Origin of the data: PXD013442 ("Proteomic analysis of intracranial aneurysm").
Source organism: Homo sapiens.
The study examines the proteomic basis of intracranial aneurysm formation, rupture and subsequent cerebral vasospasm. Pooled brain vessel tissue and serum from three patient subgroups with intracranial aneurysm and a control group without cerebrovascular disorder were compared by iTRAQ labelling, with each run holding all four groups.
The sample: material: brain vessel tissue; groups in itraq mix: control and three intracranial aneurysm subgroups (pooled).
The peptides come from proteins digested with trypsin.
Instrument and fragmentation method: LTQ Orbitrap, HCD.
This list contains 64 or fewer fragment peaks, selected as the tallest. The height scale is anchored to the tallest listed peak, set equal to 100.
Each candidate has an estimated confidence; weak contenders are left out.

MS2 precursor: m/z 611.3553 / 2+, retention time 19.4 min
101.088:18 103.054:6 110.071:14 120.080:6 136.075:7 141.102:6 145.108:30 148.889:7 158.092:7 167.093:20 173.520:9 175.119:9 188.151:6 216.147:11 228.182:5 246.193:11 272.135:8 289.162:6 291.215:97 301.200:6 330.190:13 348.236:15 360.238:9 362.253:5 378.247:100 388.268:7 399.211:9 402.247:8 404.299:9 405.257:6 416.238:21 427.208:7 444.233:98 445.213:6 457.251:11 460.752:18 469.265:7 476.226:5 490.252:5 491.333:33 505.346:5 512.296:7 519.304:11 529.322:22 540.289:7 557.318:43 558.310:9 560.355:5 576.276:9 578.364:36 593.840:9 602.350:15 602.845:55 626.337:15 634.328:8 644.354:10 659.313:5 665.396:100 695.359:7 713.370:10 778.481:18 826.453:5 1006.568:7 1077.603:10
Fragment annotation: 145.108 whole tag; 188.151 a1+; 216.147 b1+; 291.215 y1+; 330.190 b2+; 360.238 y2-H2O+; 378.247 y2+; 416.238 a3+; 427.208 b3-NH3+; 444.233 b3+; 491.333 y3+; 529.322 a4+; 540.289 b4-NH3+; 557.318 b4+; 560.355 y4-H2O+; 578.364 y4+; 602.350 p-H2O++; 602.845 p-NH3++; 626.337 b5-H2O+; 644.354 b5+; 665.396 y5+; 713.370 b6-H2O+; 778.481 y6+; 826.453 b7-H2O+; 1006.568 y8+
Best match: (+144.10)-ANNLSSLSK(+144.10)
Assignment confidence: secure, 99%
Modified residues: an iTRAQ 4-plex tag on the N-terminus and an iTRAQ 4-plex tag on K9 | Chemical formula: C46[13C]6H92N14[15N]2O17 | Calculated monoisotopic mass: 1220.6968 Da | Error: -0.6 ppm | Explained intensity: 70% | Cleavages seen: 8 of 8 | Source protein: Vesicle-trafficking protein SEC22b (SEC22B, O75396) | Protein positions: 170-178 | Protein's organism: Homo sapiens | Order taken from the database: none